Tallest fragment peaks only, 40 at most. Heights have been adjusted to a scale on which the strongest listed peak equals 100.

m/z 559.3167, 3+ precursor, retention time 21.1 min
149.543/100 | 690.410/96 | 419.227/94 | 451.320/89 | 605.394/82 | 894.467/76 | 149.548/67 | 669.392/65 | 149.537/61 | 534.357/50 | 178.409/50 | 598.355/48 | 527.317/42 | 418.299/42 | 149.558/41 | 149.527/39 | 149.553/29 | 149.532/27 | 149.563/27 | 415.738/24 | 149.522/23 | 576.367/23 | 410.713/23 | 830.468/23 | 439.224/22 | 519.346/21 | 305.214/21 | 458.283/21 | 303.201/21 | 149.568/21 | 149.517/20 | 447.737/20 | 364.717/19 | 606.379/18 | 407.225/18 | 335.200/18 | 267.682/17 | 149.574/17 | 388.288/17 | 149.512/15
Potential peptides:
  [TMTpro]-ITGNM[Oxidation]GLAM[Oxidation]K[TMTpro] | 99%
Precursor mass error: -0.7 ppm
Explained intensity: 44%
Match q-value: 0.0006
From protein: Sterol carrier protein 2 (SCP2, P22307)
Position in protein: 525-534
Order not fixed by the main ion series: M5-G6
Assignments: y1 451.320; y2 598.355; y3 669.392; y3^2+ 335.200; b1 418.299; b2 519.346; b3 576.367; b4 690.410; b6 894.467; y2-CH4SO 534.357; y3-CH4SO 605.394; y3-CH4SO^2+ 303.201; b6-CH4SO 830.468; intact tag 305.214

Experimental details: Sample from Homo sapiens. Peptides were produced with trypsin as the protease. Fragmentation was carried out by HCD, with Orbitrap Fusion Lumos as the instrument.